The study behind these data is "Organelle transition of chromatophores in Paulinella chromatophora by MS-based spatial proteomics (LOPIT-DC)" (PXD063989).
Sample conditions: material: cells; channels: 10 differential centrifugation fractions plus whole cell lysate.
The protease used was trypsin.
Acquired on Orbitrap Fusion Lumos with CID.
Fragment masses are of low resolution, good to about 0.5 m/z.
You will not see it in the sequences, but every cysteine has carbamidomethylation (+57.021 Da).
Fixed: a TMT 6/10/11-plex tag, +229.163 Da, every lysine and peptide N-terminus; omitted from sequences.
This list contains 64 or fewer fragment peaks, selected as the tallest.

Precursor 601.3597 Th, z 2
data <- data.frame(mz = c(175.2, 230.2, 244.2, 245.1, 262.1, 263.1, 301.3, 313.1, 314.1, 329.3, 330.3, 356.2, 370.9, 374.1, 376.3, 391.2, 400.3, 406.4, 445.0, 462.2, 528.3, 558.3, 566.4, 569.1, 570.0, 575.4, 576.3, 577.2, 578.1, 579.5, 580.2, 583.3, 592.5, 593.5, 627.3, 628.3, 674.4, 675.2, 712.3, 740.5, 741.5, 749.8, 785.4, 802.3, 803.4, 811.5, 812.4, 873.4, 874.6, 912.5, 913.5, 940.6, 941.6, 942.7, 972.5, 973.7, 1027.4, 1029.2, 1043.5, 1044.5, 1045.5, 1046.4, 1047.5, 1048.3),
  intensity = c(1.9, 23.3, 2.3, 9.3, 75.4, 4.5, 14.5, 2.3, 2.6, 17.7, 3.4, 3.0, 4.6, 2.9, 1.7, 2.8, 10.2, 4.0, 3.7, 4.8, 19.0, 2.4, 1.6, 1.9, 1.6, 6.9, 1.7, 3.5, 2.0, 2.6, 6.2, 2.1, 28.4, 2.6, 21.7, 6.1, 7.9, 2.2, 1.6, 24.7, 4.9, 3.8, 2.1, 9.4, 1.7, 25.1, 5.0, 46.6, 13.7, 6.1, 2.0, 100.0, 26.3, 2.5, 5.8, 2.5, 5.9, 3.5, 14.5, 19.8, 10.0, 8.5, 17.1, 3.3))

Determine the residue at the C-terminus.
Arginine [R].

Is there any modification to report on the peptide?
No, none to report.

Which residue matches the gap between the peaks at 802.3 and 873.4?
With a residue mass of 71.0, alanine (A) matches the gap of 71.1.

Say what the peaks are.
262.1 → y2+
391.2 → y3+
462.2 → y4+
575.4 → y5+
674.4 → y6+
802.3 → y7+
873.4 → y8+
329.3 → b1+
400.3 → b2+
528.3 → b3+
627.3 → b4+
740.5 → b5+
811.5 → b6+
940.6 → b7+
244.2 → y2-H2O+
245.1 → y2-NH3+
374.1 → y3-NH3+
558.3 → y5-NH3+
785.4 → y7-NH3+
301.3 → a1+
592.5 → parent-H2O++
576.3 → y5+ isotope
628.3 → b4+ isotope
675.2 → y6+ isotope
741.5 → b5+ isotope
803.4 → y7+ isotope
812.4 → b6+ isotope
941.6 → b7+ isotope

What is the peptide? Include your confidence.
VAQVLAESR (confidence 99%)

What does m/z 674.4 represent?
The peak at m/z 674.4 is assigned to y6+, which represents the last 6 residues (VLAESR), charge 1+.

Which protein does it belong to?
Allophycocyanin alpha chain (apcA, B1X3X7), residues 39 to 47.

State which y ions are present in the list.
y2, y3, y4, y5, y6, y7 and y8.

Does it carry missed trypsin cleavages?
Count: 0.